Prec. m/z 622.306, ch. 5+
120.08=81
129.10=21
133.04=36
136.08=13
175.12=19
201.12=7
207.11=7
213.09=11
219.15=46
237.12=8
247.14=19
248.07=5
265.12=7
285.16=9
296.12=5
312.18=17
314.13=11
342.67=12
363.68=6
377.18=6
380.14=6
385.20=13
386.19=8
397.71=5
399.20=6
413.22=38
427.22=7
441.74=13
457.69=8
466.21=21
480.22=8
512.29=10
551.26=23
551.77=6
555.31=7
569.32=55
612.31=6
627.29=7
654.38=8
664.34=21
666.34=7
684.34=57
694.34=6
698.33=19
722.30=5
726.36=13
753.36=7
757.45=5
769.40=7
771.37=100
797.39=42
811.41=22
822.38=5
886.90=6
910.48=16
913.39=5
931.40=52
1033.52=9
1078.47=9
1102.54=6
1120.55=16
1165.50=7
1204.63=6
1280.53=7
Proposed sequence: VFLDHNALPDTLKVTYDSFC[Carbamidomethyl]SN[Deamidated]GVTHR
Confidence in the match: confident, 99%
Mods: carbamidomethylation on C20 and deamidation on N22
Elemental formula: C137H207N37O44S
Calculated mass: 3106.4818 Da
Matched intensity: 80%
Protein match: Integrin beta-2 (ITGB2, P05107)
Precursor neutral mass: 3106.494 Da
Fragment assignments: 120.08 -> immonium F, 133.04 -> immonium C(cam), 136.08 -> immonium Y, 175.12 -> y(1), 201.12 -> internal VT, 213.09 -> internal PD, 219.15 -> a(2), 237.12 -> internal TY-CO, 247.14 -> b(2), 248.07 -> internal C[Carbamidomethyl]S, 265.12 -> internal TY, 285.16 -> y(5)++, 296.12 -> internal PDT-H2O, 312.18 -> y(2), 314.13 -> internal PDT, 342.67 -> y(6)++, 363.68 -> b(6)++, 377.18 -> y(7)-H2O++, 380.14 -> internal TYD, 386.19 -> y(7)++, 399.20 -> b(7)++, 413.22 -> y(3), 427.22 -> internal LPDT, 457.69 -> y(8)-NH3++, 466.21 -> y(8)++, 480.22 -> internal LDHN, 512.29 -> y(4), 555.31 -> internal PDTLK, 569.32 -> y(5), 612.31 -> b(5), 654.38 -> internal PDTLKV, 666.34 -> y(6)-H2O, 684.34 -> y(6), 722.30 -> y(12)++, 726.36 -> b(6), 753.36 -> y(7)-H2O, 769.40 -> a(7), 771.37 -> y(7), 797.39 -> b(7), 910.48 -> b(8), 913.39 -> y(8)-H2O, 931.40 -> y(8), 1078.47 -> y(9), 1165.50 -> y(10), 1280.53 -> y(11)

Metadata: Derived from Homo sapiens. Recorded for this sample: clinical group: histologically normal; time: adult; material: natural killer cells; extract: basic reversed-phase peptide fractionation; method: basic reversed-phase fractionation, LTQ Orbitrap Elite; fraction: 14. Proteins were digested with trypsin. Fragmentation technique: HCD.